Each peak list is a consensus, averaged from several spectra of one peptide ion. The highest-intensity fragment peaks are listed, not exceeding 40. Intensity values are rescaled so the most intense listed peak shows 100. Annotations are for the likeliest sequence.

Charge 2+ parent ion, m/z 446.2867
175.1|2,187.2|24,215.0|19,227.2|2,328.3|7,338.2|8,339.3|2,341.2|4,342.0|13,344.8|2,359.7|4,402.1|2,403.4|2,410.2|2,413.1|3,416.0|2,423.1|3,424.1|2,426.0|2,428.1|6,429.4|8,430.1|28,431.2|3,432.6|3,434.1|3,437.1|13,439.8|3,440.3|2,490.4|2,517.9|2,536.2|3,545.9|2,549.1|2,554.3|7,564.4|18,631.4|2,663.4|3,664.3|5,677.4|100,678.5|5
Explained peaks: 338.2: y2 +YR, 564.4: y4 +LL, 677.4: y5 +L, 215.0: b2 +TI, 328.3: b3 +L, 554.3: b5 +LL, 187.2: a2, 437.1: parent-18(2+), 678.5: y5 13C
First choice: TILLLYR
Match probability: 0.90
Mods: none; Formula: C43H74N10O10; Intensity explained: 62%; Source protein: AP-3 complex subunit delta (apl5, Q9UTL8); Protein positions: 155-161

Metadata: Taxonomy: Schizosaccharomyces pombe. Method used for fragmentation: CID. Fragment masses are of low resolution, good to about 0.5 m/z.